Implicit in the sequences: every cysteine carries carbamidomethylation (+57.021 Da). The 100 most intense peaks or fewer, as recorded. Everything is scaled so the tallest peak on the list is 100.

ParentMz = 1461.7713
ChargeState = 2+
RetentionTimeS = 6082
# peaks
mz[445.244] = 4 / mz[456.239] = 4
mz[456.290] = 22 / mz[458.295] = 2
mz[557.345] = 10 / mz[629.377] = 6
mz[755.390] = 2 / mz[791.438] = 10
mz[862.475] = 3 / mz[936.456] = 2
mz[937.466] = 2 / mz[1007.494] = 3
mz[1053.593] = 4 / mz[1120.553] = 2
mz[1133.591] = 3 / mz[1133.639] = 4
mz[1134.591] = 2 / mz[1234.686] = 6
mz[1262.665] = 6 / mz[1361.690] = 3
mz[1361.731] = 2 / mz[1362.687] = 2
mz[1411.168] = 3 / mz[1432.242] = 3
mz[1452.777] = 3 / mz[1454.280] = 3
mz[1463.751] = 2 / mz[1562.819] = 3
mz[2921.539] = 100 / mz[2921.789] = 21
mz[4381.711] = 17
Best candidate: AISVETTAYALLQTVVEGDVAYATPIAR
Conf.: 90%
Modified residues: none
Monoisotopic mass: 2921.5386 Da
Mass error: -3.6 ppm
Bond coverage: 9 of 27
Source protein: Complement component 4 (LOC115163315, A0A673ZM44)
Position in protein: 1238-1265
Precursor neutral mass: 2921.528 Da
Labelled peaks:
- 456.290: y4
- 557.345: y5
- 755.390: b8-H2O
- 791.438: y7
- 862.475: y8
- 936.456: b9
- 937.466: b9 isotope
- 1007.494: b10
- 1133.591: y11
- 1134.591: y11 isotope
- 1361.690: y13
- 1361.731: b13
- 1362.687: y13 isotope
- 1452.777: parent-H2O²⁺

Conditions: Digested with trypsin. Spectra from timsTOF Pro.